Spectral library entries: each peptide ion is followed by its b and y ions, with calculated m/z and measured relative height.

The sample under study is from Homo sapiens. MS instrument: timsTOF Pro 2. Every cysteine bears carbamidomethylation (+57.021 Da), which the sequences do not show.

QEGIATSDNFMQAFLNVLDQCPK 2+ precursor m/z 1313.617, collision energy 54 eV
404.196: 0.933 = y3
499.251: 1.000 = b5
532.255: 0.905 = y4
600.299: 0.122 = b6
647.282: 0.729 = y5
687.331: 0.919 = b7
760.366: 0.716 = y6
973.477: 0.135 = y8
1063.469: 0.122 = b10
1194.510: 0.257 = b11
1233.630: 0.527 = y10
1304.667: 0.122 = y11
1322.568: 0.122 = b12
1393.605: 0.135 = b13

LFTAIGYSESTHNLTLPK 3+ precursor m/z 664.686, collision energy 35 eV
244.166: 0.809 = y2
343.216: 0.446 = y6^2+
362.207: 0.800 = b3
433.245: 0.882 = b4
505.785: 0.991 = y9^2+
546.329: 0.782 = b5
613.822: 0.964 = y11^2+
695.354: 0.709 = y12^2+
723.865: 0.427 = y13^2+
780.407: 1.000 = y14^2+
815.925: 0.609 = y15^2+
822.483: 0.491 = y7
866.449: 0.627 = y16^2+
1010.563: 0.318 = y9
1069.520: 0.345 = b10

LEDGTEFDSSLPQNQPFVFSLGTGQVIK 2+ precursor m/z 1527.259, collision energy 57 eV
359.265: 0.356 = y3
544.345: 1.000 = y5
645.273: 0.485 = b6
645.393: 0.318 = y6
702.414: 0.417 = y7
792.341: 0.295 = b7
815.499: 0.576 = y8
902.531: 0.348 = y9
907.368: 0.523 = b8
994.400: 0.364 = b9
1049.599: 0.265 = y10
1081.432: 0.144 = b10
1148.667: 0.629 = y11
1194.516: 0.439 = b11
1392.789: 0.356 = y13
1419.627: 0.068 = b13
1661.729: 0.212 = b15

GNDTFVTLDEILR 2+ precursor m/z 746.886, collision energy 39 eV
287.099: 0.849 = b3
288.203: 0.194 = y2
388.146: 0.176 = b4
401.287: 0.292 = y3
530.330: 0.359 = y4
535.215: 0.130 = b5
634.283: 0.471 = b6
645.357: 0.599 = y5
735.331: 0.029 = b7
758.441: 0.561 = y6
848.415: 0.104 = b8
859.488: 1.000 = y7
958.557: 0.542 = y8
1092.484: 0.154 = b10
1105.625: 0.479 = y9
1205.568: 0.093 = b11
1206.673: 0.152 = y10
1321.700: 0.027 = y11